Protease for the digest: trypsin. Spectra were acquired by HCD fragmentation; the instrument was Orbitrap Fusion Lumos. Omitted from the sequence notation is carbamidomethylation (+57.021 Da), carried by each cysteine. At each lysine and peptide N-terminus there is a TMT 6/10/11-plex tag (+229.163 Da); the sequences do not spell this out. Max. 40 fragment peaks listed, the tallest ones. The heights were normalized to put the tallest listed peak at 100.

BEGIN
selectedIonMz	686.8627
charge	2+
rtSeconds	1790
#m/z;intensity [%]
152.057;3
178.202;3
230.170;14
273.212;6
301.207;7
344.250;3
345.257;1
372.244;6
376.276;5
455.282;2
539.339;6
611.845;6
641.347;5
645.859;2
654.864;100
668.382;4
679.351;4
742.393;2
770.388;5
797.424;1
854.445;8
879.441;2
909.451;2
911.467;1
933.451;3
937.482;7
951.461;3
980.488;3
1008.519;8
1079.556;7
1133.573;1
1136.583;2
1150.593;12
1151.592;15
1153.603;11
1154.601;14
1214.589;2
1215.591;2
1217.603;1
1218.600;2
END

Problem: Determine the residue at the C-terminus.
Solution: K, lysine.

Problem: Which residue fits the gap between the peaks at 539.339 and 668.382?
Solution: Gap of 129.043 observed, consistent with residue mass 129.043 for glutamate (E).

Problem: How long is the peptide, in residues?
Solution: 8 residues.

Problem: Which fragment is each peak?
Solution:
230.170,intact tag
273.212,a1
301.207,b1
344.250,a2
372.244,b2
376.276,y1
455.282,b3-CH4SO
539.339,y2
641.347,b5-CH4SO
654.864,prec-CH4SO 2+
668.382,y3
770.388,b6-CH4SO
797.424,y4
854.445,y5
933.451,b7-CH4SO
937.482,y6-CH4SO
1008.519,y7-CH4SO

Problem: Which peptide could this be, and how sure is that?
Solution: AAM(ox)GEEYK
Confidence: firm
Other possibilities: none in contention

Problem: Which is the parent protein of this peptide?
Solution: Tryptophan--tRNA ligase, cytoplasmic (Wars1, P32921), residues 56 to 63.